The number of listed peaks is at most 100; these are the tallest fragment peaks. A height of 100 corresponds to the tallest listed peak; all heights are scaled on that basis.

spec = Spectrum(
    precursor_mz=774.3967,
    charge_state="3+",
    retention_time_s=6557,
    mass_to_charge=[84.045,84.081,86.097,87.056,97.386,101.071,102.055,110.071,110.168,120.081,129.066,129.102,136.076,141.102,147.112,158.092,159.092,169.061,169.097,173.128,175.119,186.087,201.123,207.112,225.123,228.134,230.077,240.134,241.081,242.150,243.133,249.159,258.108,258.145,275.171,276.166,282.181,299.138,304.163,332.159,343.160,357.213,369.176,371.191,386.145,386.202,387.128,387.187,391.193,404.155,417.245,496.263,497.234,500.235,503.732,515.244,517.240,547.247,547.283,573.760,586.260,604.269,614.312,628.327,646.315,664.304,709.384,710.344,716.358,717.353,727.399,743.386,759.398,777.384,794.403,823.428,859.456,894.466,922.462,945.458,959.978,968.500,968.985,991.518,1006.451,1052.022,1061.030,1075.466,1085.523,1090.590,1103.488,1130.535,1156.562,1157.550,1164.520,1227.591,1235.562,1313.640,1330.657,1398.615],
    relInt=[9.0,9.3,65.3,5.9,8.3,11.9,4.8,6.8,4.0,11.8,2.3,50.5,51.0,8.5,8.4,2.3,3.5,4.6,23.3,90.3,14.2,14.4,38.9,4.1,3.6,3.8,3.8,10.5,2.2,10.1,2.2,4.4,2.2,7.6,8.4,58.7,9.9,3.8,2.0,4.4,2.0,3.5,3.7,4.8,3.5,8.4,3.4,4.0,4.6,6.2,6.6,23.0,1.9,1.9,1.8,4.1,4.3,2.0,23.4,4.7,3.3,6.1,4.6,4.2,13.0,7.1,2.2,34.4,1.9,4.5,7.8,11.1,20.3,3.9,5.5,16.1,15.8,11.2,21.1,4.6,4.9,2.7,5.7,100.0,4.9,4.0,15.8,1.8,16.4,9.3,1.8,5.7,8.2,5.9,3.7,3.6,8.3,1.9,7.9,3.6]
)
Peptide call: SLGQW(+31.99)LQEEKVPAIYGVDTR, probability 90%
Modifications: dioxidation on W5 | Molecular formula: C103H161N27O34 | Calculated monoisotopic mass: 2320.1699 Da | Precursor mass error: -0.7 ppm | Explained intensity: 70% | Protein match: Carbamoyl-phosphate synthase [ammonia], mitochondrial (CPS1, P31327) | Protein's organism: Homo sapiens | Stretches of unproven order: S1-L2, Q7-E9, G16-V17
Marked peaks: {"175.12": "y1+ +R", "276.17": "y2+ +T", "391.19": "y3+ +D", "547.28": "y5+ +GV", "710.34": "y6+ +Y", "823.43": "y7+ +I", "894.47": "y8+ +A", "991.52": "y9+ +P", "496.26": "y9++", "1090.59": "y10+ +V", "859.46": "y15++", "968.50": "y16++ +W(+31.99)", "1061.03": "y18++ +GQ", "201.12": "b2+ +SL", "258.15": "b3+ +G", "386.20": "b4+ +Q", "604.27": "b5+ +W(+31.99)", "717.35": "b6+ +L", "1103.49": "b9+ +QEE", "1330.66": "b11+ +KV", "158.09": "y1-NH3+", "794.40": "y14-NH3++", "959.98": "y16-NH3++", "1052.02": "y18-H2O++", "240.13": "b3-H2O+", "369.18": "b4-NH3+", "586.26": "b5-H2O+", "1313.64": "b11-NH3+", "173.13": "a2+", "141.10": "internal PA-CO", "169.10": "internal PA", "186.09": "internal GQ", "242.15": "internal LQ", "258.11": "internal QE", "282.18": "internal PAI", "304.16": "internal W(+31.99)L-CO", "332.16": "internal W(+31.99)L", "357.21": "internal EKV", "371.19": "internal LQE", "387.19": "internal EEK", "404.16": "internal GQW(+31.99)", "500.24": "internal LQEE", "515.24": "internal QEEK", "517.24": "internal LGQW(+31.99)", "84.05": "E-H2O immonium", "84.08": "K-NH3 immonium", "86.10": "L/I immonium", "101.07": "Q immonium", "102.06": "E immonium", "136.08": "Y immonium", "159.09": "W immonium"}

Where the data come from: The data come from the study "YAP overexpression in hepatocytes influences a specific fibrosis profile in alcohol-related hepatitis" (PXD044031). The sample was obtained from Homo sapiens. Recorded for this sample: material: liver tissue; extract: insoluble fraction (RIPA pellet re-extraction). Protein cleavage by trypsin. Instrument and fragmentation method: Q Exactive Plus, HCD.